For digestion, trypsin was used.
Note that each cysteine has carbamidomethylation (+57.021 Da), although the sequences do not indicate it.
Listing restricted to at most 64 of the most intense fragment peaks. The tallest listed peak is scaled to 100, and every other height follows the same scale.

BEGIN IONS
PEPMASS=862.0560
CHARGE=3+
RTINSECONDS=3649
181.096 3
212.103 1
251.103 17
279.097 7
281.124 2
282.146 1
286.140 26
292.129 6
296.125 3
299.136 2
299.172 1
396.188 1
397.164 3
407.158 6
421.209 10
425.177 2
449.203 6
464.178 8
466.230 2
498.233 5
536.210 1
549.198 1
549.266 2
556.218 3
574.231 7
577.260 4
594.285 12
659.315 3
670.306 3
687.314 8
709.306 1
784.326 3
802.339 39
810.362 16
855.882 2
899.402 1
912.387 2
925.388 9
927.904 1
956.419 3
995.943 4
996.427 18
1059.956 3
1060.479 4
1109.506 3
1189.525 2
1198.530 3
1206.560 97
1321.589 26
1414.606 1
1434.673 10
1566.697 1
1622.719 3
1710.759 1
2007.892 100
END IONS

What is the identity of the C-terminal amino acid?
The residue is arginine (R).

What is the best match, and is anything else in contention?
GIDYQPGGSSGMIDPLADTDMCKR (very strong, 99%)

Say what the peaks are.
PGG internal (212.103), DY-CO internal (251.103), DY internal (279.097), b3 (286.140), YQ internal (292.129), PGGS internal (299.136), DYQ internal (407.158), a4 (421.209), b4 (449.203), a5 (549.266), b5 (577.260), y4 (594.285), y5 (709.306), y6 (810.362), y7 (925.388), y19-NH3++ (995.943), y8 (996.427), y20-NH3++ (1059.956), y9 (1109.506), y10-NH3 (1189.525), y22-H2O++ (1198.530), y10 (1206.560), y11 (1321.589), y12 (1434.673), y19 (2007.892)

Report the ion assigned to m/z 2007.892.
At m/z 2007.892 the ion is y19, which denotes the last 19 residues (PGGSSGMIDPLADTDMCKR), charge 1+.

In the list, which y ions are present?
y4, y5, y6, y7, y8, y9, y10, y11, y12 and y19.